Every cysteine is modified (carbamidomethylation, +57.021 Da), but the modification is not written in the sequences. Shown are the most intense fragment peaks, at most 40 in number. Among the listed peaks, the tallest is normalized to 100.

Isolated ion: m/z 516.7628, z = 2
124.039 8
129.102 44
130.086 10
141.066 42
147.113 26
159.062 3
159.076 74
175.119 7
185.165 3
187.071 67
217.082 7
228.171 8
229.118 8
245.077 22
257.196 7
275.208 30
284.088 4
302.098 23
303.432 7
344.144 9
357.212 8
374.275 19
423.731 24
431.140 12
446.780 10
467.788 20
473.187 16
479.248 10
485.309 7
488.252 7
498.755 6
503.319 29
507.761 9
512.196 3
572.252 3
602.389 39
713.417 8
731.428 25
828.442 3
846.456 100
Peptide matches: {"GEDEVEVKK": "very high, 99%"}
Theoretical neutral mass: 1031.5135 Da; Error: -2.4 ppm; Intensity explained: 86%; Bond coverage: 8 of 8; Measured neutral mass: 1031.511 Da
Peak labels:
- 129.102: y1-H2O
- 130.086: y1-NH3
- 147.113: y1
- 159.076: a2
- 187.071: b2
- 217.082: int. ED-CO
- 228.171: int. VK
- 229.118: int. EV
- 245.077: int. ED
- 257.196: y2-H2O
- 275.208: y2
- 284.088: b3-H2O
- 302.098: b3
- 344.144: int. DEV
- 357.212: y6-H2O²⁺
- 374.275: y3
- 423.731: y7²⁺
- 431.140: b4
- 473.187: int. EDEV
- 479.248: y8-H2O²⁺
- 485.309: y4-H2O
- 488.252: y8²⁺
- 503.319: y4
- 507.761: prec-H2O²⁺
- 512.196: b5-H2O
- 602.389: y5
- 713.417: y6-H2O
- 731.428: y6
- 828.442: y7-H2O
- 846.456: y7

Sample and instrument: Cleaved with trypsin. Note that fragmentation was by HCD.